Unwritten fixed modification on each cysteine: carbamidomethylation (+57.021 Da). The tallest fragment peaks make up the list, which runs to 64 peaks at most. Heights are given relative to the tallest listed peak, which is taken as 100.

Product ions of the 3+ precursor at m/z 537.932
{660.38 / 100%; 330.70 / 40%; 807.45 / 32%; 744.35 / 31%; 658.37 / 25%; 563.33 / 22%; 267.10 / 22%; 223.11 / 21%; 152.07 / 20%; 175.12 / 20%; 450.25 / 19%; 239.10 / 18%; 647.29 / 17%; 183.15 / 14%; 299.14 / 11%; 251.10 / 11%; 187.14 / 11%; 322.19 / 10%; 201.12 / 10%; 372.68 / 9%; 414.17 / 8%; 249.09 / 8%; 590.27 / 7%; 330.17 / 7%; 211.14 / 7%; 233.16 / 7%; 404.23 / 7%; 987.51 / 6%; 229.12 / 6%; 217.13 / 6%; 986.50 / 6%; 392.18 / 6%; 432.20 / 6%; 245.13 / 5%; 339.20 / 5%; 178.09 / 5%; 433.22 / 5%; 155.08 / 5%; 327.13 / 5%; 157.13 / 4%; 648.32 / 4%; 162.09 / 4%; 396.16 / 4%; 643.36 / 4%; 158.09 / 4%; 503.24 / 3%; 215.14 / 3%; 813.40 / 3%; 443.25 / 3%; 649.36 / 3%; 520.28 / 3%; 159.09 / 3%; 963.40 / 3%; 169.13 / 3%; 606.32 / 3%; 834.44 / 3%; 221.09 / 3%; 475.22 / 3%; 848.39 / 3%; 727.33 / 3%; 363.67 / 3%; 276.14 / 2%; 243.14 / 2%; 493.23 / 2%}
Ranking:
* TIDLYYVPGSAPCR (99%)
Modifications: only the fixed ones
Chemical formula: C72H110N18O22S
Share of listed intensity explained: 19%
Bonds covered: 10 of 13
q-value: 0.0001
Measured neutral mass: 1610.774 Da
Ions assigned:
  158.09 y1-NH3
  175.12 y1
  187.14 a2
  215.14 b2
  330.17 b3
  363.67 y7-H2O(2+)
  372.68 y7(2+)
  432.20 y3
  443.25 b4
  503.24 y4
  590.27 y5
  606.32 b5
  647.29 y6
  744.35 y7

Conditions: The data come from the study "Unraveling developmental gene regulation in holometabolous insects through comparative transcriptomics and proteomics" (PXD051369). The biological material was derived from Bombyx mori. Recorded for this sample: material: whole animal; time: egg, freshly laid (white); stage: egg. Proteins were cut into peptides with trypsin. The peptide ions were fragmented by HCD; the mass spectrometer was Orbitrap Exploris 480.